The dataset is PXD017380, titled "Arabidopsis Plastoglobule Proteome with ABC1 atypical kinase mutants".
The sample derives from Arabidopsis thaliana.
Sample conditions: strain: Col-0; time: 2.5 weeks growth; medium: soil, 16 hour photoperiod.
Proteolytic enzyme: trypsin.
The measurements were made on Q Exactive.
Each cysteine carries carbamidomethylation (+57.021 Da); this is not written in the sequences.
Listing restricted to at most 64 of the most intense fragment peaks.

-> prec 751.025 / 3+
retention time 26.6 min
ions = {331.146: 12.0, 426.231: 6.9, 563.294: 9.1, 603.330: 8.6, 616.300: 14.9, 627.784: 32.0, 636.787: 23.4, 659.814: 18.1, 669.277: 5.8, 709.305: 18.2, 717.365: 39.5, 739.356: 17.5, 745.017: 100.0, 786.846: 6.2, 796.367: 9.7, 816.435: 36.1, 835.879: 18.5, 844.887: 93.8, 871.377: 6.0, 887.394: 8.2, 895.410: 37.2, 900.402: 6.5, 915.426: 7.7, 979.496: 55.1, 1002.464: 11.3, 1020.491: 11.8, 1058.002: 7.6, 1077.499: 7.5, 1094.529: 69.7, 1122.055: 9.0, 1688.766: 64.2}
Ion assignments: 563.294 = b5, 603.330 = y5, 616.300 = y10++, 627.784 = b12-H2O++, 636.787 = b12++, 659.814 = y11++, 709.305 = b13-H2O++, 717.365 = b7, 745.017 = precursor-H2O+++, 796.367 = y14++, 816.435 = y7, 835.879 = y15-H2O++, 844.887 = y15++, 895.410 = y16++, 915.426 = b9-H2O, 979.496 = y8, 1002.464 = b10-H2O, 1020.491 = b10, 1077.499 = y9-NH3, 1094.529 = y9, 1688.766 = y15
First choice: HPNITPGTDSHDYVNSNLNR, firm, 99%
PTMs: none; Molecular formula: C94H143N31O34; Calculated monoisotopic mass: 2250.0414 Da; Intensity explained: 89%; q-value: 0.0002; Observed mass: 2250.053 Da